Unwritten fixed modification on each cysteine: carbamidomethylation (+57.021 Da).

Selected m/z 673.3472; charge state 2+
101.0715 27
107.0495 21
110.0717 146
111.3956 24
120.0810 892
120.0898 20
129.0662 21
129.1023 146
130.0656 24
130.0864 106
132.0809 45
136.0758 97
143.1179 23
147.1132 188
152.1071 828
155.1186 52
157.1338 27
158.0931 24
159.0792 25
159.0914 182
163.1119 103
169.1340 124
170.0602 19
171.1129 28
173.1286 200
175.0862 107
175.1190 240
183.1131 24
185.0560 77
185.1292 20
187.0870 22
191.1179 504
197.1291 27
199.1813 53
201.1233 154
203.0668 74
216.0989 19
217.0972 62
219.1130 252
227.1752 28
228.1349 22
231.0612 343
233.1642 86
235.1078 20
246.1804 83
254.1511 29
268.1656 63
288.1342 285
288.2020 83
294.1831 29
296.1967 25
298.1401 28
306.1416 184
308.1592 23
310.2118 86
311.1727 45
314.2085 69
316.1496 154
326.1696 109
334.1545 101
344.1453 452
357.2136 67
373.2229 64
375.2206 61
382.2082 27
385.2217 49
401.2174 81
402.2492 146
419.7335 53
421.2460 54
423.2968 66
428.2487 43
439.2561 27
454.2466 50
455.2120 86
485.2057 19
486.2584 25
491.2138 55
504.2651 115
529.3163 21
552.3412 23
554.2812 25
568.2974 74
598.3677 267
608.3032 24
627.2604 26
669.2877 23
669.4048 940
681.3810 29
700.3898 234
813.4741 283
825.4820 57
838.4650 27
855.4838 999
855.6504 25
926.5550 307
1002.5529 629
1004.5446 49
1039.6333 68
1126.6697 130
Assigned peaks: immonium F at 120.0810 | y1-NH3 at 158.0931 | immonium W at 159.0914 | y1 at 175.1190 | a2 at 203.0668 | NI internal at 228.1349 | b2 at 231.0612 | AK(+68.03) internal at 268.1656 | y2 at 288.2020 | K(+68.03)N internal at 311.1727 | a3 at 316.1496 | FW internal at 334.1545 | b3 at 344.1453 | AK(+68.03)N internal at 382.2082 | y3-NH3 at 385.2217 | y3 at 402.2492 | y6-NH3++ at 419.7335 | y6++ at 428.2487 | WAK(+68.03) internal at 454.2466 | b4 at 491.2138 | y4 at 598.3677 | y5 at 669.4048 | y6-NH3 at 838.4650 | y6 at 855.4838 | y7 at 1002.5529
Rank 1: DDIFWAK(+68.03)NIR
Posterior probability: 99%
Runners-up: none
Mods: crotonylation on K7 | Molecular formula: C63H92N16O17 | Calculated mass: 1344.6826 Da | Precursor mass error: -2.1 ppm | Bonds covered: 8 of 9 | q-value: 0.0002 | Source protein: Formate dehydrogenase, cytochrome b556(fdo) subunit (fdoI, P0AEL2) | Protein positions: 84-93 | Precursor neutral mass: 1344.680 Da | Order taken from the database: none

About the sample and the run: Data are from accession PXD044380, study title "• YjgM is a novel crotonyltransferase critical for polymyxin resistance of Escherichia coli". The sample material stems from Escherichia coli. Sample details: material: whole-cell protein; genotype: wild type; extract: crotonyl-lysine peptide enrichment. Proteins were digested with trypsin. Fragmentation by HCD; spectra measured on Q Exactive.